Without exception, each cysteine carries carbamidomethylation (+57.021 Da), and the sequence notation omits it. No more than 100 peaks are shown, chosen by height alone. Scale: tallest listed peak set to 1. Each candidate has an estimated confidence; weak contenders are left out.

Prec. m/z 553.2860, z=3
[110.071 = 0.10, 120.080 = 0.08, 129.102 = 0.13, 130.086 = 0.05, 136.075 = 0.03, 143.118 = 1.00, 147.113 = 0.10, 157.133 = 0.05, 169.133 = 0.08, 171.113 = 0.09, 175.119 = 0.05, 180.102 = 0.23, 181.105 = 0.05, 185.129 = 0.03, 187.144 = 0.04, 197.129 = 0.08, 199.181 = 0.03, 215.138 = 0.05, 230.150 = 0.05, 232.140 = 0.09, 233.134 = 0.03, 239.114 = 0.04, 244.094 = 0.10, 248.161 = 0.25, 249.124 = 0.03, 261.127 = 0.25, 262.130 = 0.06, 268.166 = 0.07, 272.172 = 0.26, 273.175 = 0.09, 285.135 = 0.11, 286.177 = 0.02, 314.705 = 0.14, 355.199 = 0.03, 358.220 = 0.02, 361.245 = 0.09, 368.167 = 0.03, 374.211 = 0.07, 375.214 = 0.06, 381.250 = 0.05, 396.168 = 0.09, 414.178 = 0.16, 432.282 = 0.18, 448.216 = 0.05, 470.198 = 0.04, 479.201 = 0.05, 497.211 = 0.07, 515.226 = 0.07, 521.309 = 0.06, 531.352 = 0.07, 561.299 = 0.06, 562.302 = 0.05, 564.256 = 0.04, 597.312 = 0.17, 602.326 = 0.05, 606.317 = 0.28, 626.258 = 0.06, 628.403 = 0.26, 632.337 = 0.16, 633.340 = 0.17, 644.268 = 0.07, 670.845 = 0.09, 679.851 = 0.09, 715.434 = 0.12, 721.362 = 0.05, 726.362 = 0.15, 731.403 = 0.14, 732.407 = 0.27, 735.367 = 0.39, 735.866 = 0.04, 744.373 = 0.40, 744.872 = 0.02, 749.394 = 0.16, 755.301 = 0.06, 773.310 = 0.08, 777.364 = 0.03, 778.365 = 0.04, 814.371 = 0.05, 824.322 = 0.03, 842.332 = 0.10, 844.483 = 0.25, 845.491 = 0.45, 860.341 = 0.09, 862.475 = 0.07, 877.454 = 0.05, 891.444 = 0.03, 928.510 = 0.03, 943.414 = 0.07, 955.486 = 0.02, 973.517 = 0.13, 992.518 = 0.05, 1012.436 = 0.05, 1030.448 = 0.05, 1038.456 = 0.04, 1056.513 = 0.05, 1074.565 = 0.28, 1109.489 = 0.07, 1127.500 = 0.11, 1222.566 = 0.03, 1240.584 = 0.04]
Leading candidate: GIEFHTEESPVAITK (secure)
Mods: none | Theoretical neutral mass: 1656.8359 Da | Precursor mass error: +0.2 ppm | Observed mass: 1656.836 Da
What each peak is: {"110.071": "imm H", "120.080": "imm F", "129.102": "y1-H2O", "130.086": "y1-NH3", "143.118": "a2", "147.113": "y1", "157.133": "internal-AI-CO", "169.133": "internal-PV-CO", "171.113": "b2", "185.129": "internal-AI", "187.144": "internal-IT-CO", "197.129": "internal-PV", "215.138": "internal-IT", "230.150": "y2-H2O", "239.114": "internal-HT", "248.161": "y2", "268.166": "internal-PVA", "285.135": "internal-FH", "286.177": "internal-AIT", "314.705": "y6^2", "355.199": "internal-SPVA", "358.220": "y7^2", "361.245": "y3", "381.250": "internal-PVAI", "396.168": "internal-EFH-H2O", "414.178": "internal-EFH", "432.282": "y4", "515.226": "internal-EFHT", "531.352": "y5", "564.256": "b10^2", "597.312": "y11-H2O^2", "606.317": "y11^2", "628.403": "y6", "670.845": "y12-H2O^2", "679.851": "y12^2", "715.434": "y7", "735.367": "y13-H2O^2", "735.866": "y13-H2O^2 iso1", "744.373": "y13^2", "744.872": "y13^2 iso1", "814.371": "b7", "844.483": "y8", "943.414": "b8", "973.517": "y9", "1012.436": "b9-H2O", "1030.448": "b9", "1074.565": "y10", "1109.489": "b10-H2O", "1127.500": "b10"}

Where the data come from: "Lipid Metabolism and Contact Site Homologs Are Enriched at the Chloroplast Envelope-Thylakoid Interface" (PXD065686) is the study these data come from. This one is from Lathyrus oleraceus. The sample: material: chloroplast membrane fraction; extract: sucrose gradient membrane fraction, in-gel tryptic digest. The peptides result from digestion with trypsin. Measurements were performed with Orbitrap Eclipse as the instrument.